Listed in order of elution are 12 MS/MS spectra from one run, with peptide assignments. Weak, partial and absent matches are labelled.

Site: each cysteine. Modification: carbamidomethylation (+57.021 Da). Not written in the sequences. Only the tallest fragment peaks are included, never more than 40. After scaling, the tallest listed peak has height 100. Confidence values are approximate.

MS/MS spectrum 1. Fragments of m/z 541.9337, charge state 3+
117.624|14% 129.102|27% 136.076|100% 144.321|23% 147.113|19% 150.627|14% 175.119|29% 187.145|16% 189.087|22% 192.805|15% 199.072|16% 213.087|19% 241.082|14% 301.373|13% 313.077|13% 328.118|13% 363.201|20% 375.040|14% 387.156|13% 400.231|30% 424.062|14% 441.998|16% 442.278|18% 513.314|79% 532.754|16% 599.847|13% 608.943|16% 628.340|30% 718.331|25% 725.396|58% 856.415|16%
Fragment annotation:
ion	m/z
y1 +R	175.119
y3 +PQ	400.231
y4 +L	513.314
y5 +D	628.340
y6 +P	725.396
y6++	363.201
b8-H2O	718.331
PD internal	213.087
Imm-Y	136.076
Peptide call: ATHGPGQSYPDLPQR
Assignment confidence: probable, 90%
Lower-ranked matches: none

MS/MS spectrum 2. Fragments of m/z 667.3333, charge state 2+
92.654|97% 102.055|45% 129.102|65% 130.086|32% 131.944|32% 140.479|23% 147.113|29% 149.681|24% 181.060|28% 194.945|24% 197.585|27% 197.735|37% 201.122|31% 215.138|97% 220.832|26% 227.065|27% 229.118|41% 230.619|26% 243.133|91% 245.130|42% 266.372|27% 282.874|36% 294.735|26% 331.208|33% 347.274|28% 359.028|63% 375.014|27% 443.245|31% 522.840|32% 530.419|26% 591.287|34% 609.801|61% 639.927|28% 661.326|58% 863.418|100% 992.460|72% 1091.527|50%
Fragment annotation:
ion	m/z
y3 +VGR	331.208
y6 +SQD	661.326
y8 +TT	863.418
y9 +E	992.460
y10 +V	1091.527
b2 +LE	243.133
a2	215.138
Imm-E	102.055
Peptide call: LEVETTSQDVGR
Assignment confidence: probable, 90%
Lower-ranked matches: none

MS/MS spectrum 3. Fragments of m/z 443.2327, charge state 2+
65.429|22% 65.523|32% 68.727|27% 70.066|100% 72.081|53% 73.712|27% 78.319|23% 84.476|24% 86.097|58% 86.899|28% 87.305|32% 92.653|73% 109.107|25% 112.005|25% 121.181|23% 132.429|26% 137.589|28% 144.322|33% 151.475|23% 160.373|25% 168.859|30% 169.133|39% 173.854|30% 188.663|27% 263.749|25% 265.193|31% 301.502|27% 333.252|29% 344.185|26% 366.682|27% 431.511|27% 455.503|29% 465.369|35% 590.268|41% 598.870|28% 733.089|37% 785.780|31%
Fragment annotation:
ion	m/z
y4	590.268
a2	169.133
Imm-P	70.066
Imm-V	72.081
Peptide call: VPVNWDR
Assignment confidence: uncertain, 60%
Lower-ranked matches: anything else, uncertain, 40%

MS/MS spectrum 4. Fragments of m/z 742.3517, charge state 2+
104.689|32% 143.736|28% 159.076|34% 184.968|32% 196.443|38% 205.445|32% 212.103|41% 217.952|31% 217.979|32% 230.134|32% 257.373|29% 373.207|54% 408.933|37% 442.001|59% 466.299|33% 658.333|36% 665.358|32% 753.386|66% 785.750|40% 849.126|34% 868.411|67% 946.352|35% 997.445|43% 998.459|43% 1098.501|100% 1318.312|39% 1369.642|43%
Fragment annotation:
ion	m/z
y7	753.386
y8 +D	868.411
y9 +E	997.445
y10 +T	1098.501
b2 +TG	159.076
Peptide call: TGVQTEDAVSSFSR
Assignment confidence: probable, 90%
Lower-ranked matches: none

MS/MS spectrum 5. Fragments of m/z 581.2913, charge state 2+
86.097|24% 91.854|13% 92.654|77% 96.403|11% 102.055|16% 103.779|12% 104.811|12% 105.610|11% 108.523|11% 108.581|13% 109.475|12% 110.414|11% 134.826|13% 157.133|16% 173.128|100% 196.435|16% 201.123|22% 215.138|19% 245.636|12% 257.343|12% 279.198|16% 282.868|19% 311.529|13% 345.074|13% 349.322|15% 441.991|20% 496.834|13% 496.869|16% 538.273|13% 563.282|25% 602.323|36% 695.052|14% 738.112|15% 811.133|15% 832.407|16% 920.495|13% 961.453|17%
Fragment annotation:
ion	m/z
y5	602.323
y7 +TE	832.407
y8 +E	961.453
b2 +SL	201.123
a2	173.128
Imm-L/I	86.097
Imm-E	102.055
Peptide call: SLETEAENLR
Assignment confidence: probable, 90%
Lower-ranked matches: none

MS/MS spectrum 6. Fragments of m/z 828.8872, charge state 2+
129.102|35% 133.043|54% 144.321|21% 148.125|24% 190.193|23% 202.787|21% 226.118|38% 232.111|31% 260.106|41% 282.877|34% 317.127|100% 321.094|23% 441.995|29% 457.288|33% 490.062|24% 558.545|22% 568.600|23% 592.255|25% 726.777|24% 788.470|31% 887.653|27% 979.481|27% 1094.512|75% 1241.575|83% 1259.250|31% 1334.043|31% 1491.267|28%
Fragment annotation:
ion	m/z
y4	457.288
y8	979.481
y9 +D	1094.512
y10 +F	1241.575
b3 +GVC	317.127
a2	129.102
Imm-C(cam)	133.043
Peptide call: GVCVFDETEYRPGK
Assignment confidence: probable, 90%
Lower-ranked matches: none

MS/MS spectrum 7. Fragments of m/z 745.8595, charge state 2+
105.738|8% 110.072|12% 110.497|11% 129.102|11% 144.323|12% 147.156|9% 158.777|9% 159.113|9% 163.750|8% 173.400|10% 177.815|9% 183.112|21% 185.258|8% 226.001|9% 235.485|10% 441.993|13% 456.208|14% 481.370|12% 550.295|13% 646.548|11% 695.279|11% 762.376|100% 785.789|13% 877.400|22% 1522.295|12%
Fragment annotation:
ion	m/z
y4	550.295
y6 +PD	762.376
y7 +D	877.400
b2-H2O	183.112
Peptide call: LSADNLDPDFVER
Assignment confidence: probable, 90%
Lower-ranked matches: none

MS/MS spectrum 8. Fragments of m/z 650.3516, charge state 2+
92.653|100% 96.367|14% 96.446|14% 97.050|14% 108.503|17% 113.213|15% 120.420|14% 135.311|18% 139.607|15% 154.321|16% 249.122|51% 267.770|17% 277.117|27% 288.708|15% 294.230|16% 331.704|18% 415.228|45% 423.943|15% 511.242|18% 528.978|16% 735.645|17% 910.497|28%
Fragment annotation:
ion	m/z
y4	415.228
y9	910.497
b2 +EF	277.117
a2	249.122
Peptide call: EFIPEVGLPGNK
Assignment confidence: probable, 90%
Lower-ranked matches: none

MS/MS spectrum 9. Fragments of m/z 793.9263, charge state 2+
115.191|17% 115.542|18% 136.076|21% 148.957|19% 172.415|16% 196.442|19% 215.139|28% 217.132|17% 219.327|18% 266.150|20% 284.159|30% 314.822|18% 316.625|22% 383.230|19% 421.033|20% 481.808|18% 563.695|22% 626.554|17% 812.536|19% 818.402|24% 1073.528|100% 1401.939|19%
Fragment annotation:
ion	m/z
y7	818.402
y10 +PSA	1073.528
b2 +LT	215.139
b3-H2O	284.159
b4-H2O	383.230
Peptide call: LTSVLPSAPDMSQLK
Assignment confidence: uncertain, 60%
Lower-ranked matches: anything else, uncertain, 40%

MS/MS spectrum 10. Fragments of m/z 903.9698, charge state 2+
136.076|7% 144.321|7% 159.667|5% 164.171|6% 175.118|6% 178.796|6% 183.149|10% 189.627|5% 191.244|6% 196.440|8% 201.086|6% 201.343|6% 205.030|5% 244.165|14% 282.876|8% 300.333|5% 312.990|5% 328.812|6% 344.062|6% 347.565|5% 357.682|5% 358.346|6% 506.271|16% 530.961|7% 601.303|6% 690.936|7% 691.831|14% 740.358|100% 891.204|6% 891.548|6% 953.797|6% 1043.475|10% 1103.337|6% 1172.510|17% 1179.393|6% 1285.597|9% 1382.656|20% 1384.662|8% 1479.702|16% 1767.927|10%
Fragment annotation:
ion	m/z
y1 +R	175.118
y4 +PAY	506.271
y9	1043.475
y10 +E	1172.510
y11 +L	1285.597
y12 +P	1382.656
y12++	691.831
y13 +P	1479.702
y13++	740.358
Imm-Y	136.076
Peptide call: LTLPPLEGTSYEPAYR
Assignment confidence: probable, 90%
Lower-ranked matches: none

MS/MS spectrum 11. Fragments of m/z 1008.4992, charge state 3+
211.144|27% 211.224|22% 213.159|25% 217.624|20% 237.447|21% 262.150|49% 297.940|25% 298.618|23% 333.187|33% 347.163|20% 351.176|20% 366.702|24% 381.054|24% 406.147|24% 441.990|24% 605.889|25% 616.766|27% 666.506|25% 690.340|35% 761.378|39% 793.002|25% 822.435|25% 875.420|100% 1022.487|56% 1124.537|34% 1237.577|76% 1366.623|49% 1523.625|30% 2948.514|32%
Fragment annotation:
ion	m/z
y2 +SR	262.150
y3 +A	333.187
y6 +ELD	690.340
y7 +A	761.378
y8 +N	875.420
y9 +F	1022.487
y11 +NT	1237.577
y12 +E	1366.623
PL internal	211.144
Peptide call: DGVTTTGTTTLQSPLALENTFNAELDASR
Assignment confidence: probable, 90%
Lower-ranked matches: none

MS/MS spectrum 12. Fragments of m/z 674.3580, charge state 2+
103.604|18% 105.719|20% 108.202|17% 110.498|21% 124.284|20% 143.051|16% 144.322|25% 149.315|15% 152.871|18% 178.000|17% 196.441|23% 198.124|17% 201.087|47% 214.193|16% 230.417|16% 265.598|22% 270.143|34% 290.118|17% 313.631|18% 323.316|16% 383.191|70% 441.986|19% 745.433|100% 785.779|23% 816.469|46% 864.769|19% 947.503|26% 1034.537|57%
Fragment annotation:
ion	m/z
y6	745.433
y7 +A	816.469
y8 +M	947.503
y9 +S	1034.537
b2 +[Acetyl]-AS	201.087
b4-H2O	383.191
Peptide call: [Acetyl]-ASLSMAPVNIFR
Assignment confidence: probable, 90%
Lower-ranked matches: none

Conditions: The sample is from Sparus aurata. Conditions of this sample: material: skin mucus; treatment: hypoxia. Cleavage enzyme: trypsin. The instrument used was Q Exactive.